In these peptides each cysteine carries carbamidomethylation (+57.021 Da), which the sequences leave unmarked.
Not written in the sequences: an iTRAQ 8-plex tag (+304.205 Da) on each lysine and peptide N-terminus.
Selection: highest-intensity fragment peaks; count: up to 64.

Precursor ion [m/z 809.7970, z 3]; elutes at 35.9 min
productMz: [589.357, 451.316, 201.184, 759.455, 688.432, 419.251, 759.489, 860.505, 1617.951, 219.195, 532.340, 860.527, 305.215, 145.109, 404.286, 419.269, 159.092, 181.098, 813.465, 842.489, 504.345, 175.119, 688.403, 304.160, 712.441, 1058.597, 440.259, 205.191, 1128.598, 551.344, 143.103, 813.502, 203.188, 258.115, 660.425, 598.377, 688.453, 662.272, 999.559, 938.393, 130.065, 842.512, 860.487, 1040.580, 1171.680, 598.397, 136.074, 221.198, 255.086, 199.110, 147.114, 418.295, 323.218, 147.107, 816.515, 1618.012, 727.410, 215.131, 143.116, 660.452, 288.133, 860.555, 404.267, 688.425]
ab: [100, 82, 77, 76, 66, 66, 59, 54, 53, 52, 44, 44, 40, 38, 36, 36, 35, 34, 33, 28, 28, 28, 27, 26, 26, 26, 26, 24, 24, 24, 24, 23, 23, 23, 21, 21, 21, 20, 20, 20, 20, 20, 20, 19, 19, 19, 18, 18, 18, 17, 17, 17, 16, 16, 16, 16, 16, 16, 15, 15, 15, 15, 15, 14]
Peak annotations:
imm W: 159.092
b1: 419.251
y1: 451.316
a2: 504.345
b2: 532.340
b3: 589.357
y2: 598.377
a4: 660.425
b4: 688.432
y3: 712.441
b5: 759.455
y4: 813.465
b6-H2O: 842.512
b6: 860.505
y5: 999.559
b8-H2O: 1040.580
b8: 1058.597
y6: 1128.598
b9: 1171.680
Call: NIGVATPTLQEWTNFK
Probability correct: 0.99
Formula: C97[13C]14H175N27[15N]2O31
Calculated mass: 2426.3419 Da
Precursor error: +11.2 ppm
Explained intensity: 40%
Backbone bonds with an ion: 14 of 15
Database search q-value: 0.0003
Source protein: Putative inactive nicotinamidase (DS421_19g639240, A0A6B9V602)
Position in protein: 257-272
Protein's organism: Arachis hypogaea
Observed mass: 2426.369 Da
Residues whose order the peaks leave open: P7-T8

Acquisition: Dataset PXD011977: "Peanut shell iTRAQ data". Taxon: Arachis hypogaea. Experimental condition: run type: fraction series; material: shell; extract: high-pH reversed-phase peptide fraction; itraq channels: mixed treatment conditions. Proteins were digested with trypsin. For these measurements the instrument was TripleTOF 5600.